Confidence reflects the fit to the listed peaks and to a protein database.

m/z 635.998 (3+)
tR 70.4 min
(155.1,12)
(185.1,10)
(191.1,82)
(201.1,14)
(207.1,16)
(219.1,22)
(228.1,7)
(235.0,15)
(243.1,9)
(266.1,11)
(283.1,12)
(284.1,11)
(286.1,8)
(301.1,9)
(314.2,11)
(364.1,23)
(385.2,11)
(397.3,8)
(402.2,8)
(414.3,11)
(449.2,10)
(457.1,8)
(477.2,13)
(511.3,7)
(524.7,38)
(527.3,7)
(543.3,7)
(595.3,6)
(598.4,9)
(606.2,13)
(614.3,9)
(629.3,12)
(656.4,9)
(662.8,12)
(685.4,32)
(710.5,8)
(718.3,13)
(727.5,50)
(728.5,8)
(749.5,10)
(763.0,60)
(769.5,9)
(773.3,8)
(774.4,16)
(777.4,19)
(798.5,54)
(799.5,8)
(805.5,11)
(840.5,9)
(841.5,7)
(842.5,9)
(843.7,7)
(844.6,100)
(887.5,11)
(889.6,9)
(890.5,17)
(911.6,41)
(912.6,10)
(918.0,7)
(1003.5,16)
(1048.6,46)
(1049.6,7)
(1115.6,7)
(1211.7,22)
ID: AFYAELYHIISSNLEK(+8)
Confidence in the match: 99%
Chemical formula: C83[13C]6H132N18[15N]2O26; Calculated monoisotopic mass: 1904.9764 Da; Intensity explained: 60%; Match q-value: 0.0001; Protein match: Proteasome activator complex subunit 2 (PSME2, Q9UL46); Position in protein: 211-226; Precursor neutral mass: 1904.972 Da
Fragment assignments: y1 at 155.1 | a2 at 191.1 | b2-H2O at 201.1 | b2 at 219.1 | b3-H2O at 364.1 | y3 at 397.3 | y4 at 511.3 | y9++ at 524.7 | y5 at 598.4 | y11++ at 662.8 | y6 at 685.4 | y12++ at 727.5 | y13++ at 763.0 | y7 at 798.5 | y7 M+1 at 799.5 | y14++ at 844.6 | y8 at 911.6 | y8 M+1 at 912.6 | y15++ at 918.0 | y9 at 1048.6 | y9 M+1 at 1049.6 | y10 at 1211.7

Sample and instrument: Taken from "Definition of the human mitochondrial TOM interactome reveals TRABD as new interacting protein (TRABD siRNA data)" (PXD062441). Taxon: Homo sapiens. The sample: strain: HEK293 Flp-In T-REx; material: whole cell lysate; medium: SILAC DMEM high glucose with 10% dialyzed FBS; time: 72 h after siRNA transfection; silac mix: TRABD siRNA versus non-targeting siRNA. Digestion was done with trypsin. Acquired on Orbitrap Ascend with HCD. Fragments were measured at unit resolution, so match them within 0.5 m/z.